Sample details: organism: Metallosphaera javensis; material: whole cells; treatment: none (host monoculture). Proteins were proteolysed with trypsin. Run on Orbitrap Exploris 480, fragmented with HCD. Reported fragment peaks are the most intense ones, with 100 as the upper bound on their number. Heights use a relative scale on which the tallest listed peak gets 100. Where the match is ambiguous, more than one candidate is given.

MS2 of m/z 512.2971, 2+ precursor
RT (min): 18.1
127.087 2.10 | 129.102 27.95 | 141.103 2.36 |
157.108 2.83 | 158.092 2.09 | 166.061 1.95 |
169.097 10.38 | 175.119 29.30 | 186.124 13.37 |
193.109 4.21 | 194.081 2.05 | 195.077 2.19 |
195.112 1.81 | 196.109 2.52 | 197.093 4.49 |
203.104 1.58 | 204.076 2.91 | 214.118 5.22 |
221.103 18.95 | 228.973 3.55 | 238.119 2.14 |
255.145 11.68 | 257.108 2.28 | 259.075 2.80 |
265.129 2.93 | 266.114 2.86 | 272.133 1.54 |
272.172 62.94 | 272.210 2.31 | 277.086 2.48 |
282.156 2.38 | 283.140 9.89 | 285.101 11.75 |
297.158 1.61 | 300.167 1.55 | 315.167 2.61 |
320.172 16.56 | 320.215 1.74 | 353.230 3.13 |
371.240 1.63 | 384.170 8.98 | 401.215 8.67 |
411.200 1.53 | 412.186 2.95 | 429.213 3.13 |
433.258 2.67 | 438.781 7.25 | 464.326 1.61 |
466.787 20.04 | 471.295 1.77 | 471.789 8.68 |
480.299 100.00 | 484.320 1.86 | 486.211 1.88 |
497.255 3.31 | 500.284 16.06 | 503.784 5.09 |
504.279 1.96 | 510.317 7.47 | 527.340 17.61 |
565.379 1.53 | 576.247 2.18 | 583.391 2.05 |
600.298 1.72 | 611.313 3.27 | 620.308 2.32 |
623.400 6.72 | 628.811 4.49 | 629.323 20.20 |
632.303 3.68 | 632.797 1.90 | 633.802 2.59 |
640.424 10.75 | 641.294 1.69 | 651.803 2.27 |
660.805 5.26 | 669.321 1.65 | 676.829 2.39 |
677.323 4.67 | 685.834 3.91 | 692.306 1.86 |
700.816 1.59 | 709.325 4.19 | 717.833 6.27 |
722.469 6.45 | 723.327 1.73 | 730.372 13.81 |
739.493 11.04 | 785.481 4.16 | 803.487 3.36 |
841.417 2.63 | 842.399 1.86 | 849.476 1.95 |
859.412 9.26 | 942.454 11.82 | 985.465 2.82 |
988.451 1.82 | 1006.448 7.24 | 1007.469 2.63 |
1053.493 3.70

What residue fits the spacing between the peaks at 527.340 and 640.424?
Gap 113.084: leucine or isoleucine (L/I), residue mass 113.084.

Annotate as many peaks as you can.
y1	175.12
y4	527.34
y5	640.42
y6	739.49
y7²⁺	438.78
b2	285.10
b3	384.17
b4	497.26
b7	849.48
y1-H2O	157.11
y1-NH3	158.09
y4-NH3	510.32
y5-NH3	623.40
y6-NH3	722.47
b2-CH4SO	221.10
b3-CH4SO	320.17
b4-CH4SO	433.26
b7-CH4SO	785.48
a2	257.11
p-CH4SO²⁺	480.30
p-NH3²⁺	503.78

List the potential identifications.
M[+15.9949]HVIPVRR
Estimated confidence: high, 99%

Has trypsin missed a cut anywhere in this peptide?
After R7; 1 in total.

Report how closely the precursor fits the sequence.
Error in ppm: -1.1 (calculated m/z 512.2977).

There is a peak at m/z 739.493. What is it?
The peak at m/z 739.493 belongs to y6, i.e. the last 6 residues (VIPVRR), charge 1+.